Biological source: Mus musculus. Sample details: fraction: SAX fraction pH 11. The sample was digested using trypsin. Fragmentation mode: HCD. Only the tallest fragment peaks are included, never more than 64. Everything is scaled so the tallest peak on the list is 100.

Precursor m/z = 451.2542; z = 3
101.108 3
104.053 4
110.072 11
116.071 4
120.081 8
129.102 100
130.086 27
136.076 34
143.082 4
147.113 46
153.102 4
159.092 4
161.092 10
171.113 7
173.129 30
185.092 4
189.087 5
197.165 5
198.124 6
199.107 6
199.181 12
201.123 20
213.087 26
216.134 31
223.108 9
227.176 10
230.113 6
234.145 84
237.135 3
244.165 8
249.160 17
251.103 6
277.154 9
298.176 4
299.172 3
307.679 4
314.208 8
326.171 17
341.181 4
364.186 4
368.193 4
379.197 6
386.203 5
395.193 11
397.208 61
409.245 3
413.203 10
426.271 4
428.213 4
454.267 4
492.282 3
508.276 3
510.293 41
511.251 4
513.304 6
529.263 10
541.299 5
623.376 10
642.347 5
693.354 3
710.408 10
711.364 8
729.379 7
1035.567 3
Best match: TSKPDLSIIYSK
Assignment confidence: 99%
PTMs: none
Explained intensity: 85%
Cleavages seen: 9 of 11
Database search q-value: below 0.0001
Protein: NACHT, LRR and PYD domains-containing protein 6 (Nlrp6, Q91WS2)
Protein's organism: Mus musculus
Neutral mass: 1350.741 Da
Residues the ladder does not order: T1-S2, P4-D5
Peak annotations: 147.113 [y1 +K] | 234.145 [y2 +S] | 397.208 [y3 +Y] | 199.107 [y3++] | 510.293 [y4 +I] | 623.376 [y5 +I] | 710.408 [y6 +S] | 1035.567 [y9 +PDL] | 189.087 [b2 +TS] | 529.263 [b5 +KPD] | 642.347 [b6 +L] | 729.379 [b7 +S] | 129.102 [y1-H2O] | 130.086 [y1-NH3] | 216.134 [y2-H2O] | 379.197 [y3-H2O] | 492.282 [y4-H2O] | 299.172 [b3-H2O] | 511.251 [b5-H2O] | 711.364 [b7-H2O] | 161.092 [a2] | 173.129 [internal LS-CO] | 185.092 [internal PD-CO] | 199.181 [internal II-CO] | 201.123 [internal LS] | 213.087 [internal PD] | 223.108 [internal YS-CO] | 227.176 [internal II] | 249.160 [internal IY-CO] | 251.103 [internal YS] | 277.154 [internal IY] | 314.208 [internal LSI] | 326.171 [internal PDL] | 341.181 [internal KPD] | 364.186 [internal IYS] | 413.203 [internal PDLS] | 428.213 [internal SKPD] | 454.267 [internal KPDL] | 101.108 [Imm-K] | 136.076 [Imm-Y]